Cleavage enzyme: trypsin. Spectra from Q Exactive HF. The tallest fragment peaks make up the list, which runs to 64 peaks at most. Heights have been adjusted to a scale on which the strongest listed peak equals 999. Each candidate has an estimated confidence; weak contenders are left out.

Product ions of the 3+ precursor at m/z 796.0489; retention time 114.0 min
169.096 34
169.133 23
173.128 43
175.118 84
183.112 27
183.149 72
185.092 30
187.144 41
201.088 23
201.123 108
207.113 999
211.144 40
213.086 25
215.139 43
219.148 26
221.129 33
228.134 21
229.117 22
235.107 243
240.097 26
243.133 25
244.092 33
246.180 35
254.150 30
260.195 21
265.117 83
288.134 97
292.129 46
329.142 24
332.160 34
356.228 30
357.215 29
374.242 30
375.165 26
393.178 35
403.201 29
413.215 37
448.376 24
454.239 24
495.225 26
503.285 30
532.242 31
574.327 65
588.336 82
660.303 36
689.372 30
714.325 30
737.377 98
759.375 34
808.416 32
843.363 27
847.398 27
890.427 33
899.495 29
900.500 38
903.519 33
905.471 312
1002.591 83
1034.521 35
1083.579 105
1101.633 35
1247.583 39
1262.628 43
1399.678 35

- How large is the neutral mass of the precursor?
  Using (m/z − 1.00728) × 3, the mass is 2385.125 Da.

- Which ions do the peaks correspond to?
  {"246.18": "y2", "374.24": "y3", "503.29": "y4", "574.33": "y5", "737.38": "y6", "808.42": "y7", "905.47": "y8", "1034.52": "y9", "1262.63": "y11", "1399.68": "y12", "235.11": "b2", "292.13": "b3", "393.18": "b4", "356.23": "y3-H2O", "357.22": "y3-NH3", "375.17": "b4-H2O", "207.11": "a2", "169.10": "int. PA", "201.09": "int. AE", "201.12": "int. DL-CO", "215.14": "int. LE-CO", "228.13": "int. QV", "229.12": "int. DL", "243.13": "int. LE", "332.16": "int. PAY", "532.24": "int. PAYAE", "660.30": "int. PAYAEQ"}

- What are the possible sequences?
  SFGTFVNSFHDLEPAYAEQVK (99%)

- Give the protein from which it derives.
  Glycosyltransferase (LOC100815146, I1JE14), residues 194 to 214.

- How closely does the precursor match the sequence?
  With a calculated m/z of 796.0499, the error comes to -1.2 ppm.

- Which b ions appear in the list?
  b2, b3 and b4.